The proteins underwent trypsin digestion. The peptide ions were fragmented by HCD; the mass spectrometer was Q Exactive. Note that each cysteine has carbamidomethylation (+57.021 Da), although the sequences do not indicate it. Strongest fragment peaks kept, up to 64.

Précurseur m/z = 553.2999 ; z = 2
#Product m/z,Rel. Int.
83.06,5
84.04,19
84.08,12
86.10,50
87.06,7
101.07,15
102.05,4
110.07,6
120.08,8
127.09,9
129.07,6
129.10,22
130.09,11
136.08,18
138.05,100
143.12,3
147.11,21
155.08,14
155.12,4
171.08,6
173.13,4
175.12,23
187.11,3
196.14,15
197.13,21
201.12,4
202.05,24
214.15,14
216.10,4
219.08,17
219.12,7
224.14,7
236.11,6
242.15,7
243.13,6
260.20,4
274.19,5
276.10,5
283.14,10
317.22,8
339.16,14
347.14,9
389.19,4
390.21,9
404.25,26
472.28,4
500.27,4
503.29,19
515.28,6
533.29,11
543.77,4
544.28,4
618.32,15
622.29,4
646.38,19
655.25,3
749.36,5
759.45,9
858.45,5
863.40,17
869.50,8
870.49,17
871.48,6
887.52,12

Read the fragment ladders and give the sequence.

The neutral mass is 1104.585 Da for the 2+ precursor at m/z 553.2999.

y ladder (C-terminus first), start = water + proton (19.018):
y1 147.11: +128.09 = K
y2 260.20: +113.09 = L/I
y3 317.22: +57.02 = G
y4 404.25: +87.03 = S
y5 533.29: +129.04 = E
y6 646.38: +113.09 = L/I
y7 759.45: +113.07 = L/I
y8 887.52: +128.07 = Q
MH+ - last y ion: 218.07 = a mass that would fit A + M(+15.99), or M + S

b series from the N-terminal end, starting value H+ (1.007):
b2 219.08: +218.07 = a mass that would fit A + M(+15.99), or M + S
b3 347.14: +128.06 = Q

That gives [218.07 Da]QLLESGLK; these steps do not settle the rest. L = Leu or Ile.

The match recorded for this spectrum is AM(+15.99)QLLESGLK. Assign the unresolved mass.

218.07 Da is AM(+15.99), whose residues add up to 218.073.
Its calculated mass is 1104.585 Da, and the precursor gives 1104.585.

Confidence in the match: 99%
Peaks accounted for: 147.11 is y1; 260.20 is y2; 317.22 is y3; 404.25 is y4; 533.29 is y5; 646.38 is y6; 759.45 is y7; 887.52 is y8; 219.08 is b2; 347.14 is b3; 129.10 is y1-18; 130.09 is y1-17; 515.28 is y5-18; 869.50 is y8-18; 870.49 is y8-17; 155.08 is b2-64; 283.14 is b3-64; 389.19 is int(M(+15.99)QL); 84.04 is imm(E-18); 84.08 is imm(K-17); 86.10 is imm(L/I); 101.07 is imm(Q); 102.05 is imm(E)